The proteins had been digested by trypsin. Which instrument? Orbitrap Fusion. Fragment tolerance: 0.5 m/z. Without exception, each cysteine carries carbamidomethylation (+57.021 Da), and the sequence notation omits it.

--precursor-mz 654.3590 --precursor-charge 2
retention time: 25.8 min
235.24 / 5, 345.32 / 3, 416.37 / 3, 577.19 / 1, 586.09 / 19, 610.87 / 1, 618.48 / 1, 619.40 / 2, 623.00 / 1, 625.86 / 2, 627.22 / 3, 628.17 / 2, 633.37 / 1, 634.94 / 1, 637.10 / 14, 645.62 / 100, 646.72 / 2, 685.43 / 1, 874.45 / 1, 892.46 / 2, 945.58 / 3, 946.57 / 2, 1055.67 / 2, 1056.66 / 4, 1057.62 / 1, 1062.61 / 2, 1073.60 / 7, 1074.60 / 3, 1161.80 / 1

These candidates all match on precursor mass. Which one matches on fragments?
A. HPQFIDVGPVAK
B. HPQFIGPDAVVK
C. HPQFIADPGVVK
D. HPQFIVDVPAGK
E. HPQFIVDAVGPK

Option B.

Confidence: 99%
Fragment ions: 235.24 [b2], 345.32 [y3], 416.37 [y4], 586.09 [y11^2+], 645.62 [prec-18^2+], 874.45 [b8-18], 892.46 [b8], 1055.67 [y10-18], 1056.66 [y10-17], 1057.62 [y10-17 isotope], 1062.61 [b10], 1073.60 [y10], 1074.60 [y10 isotope]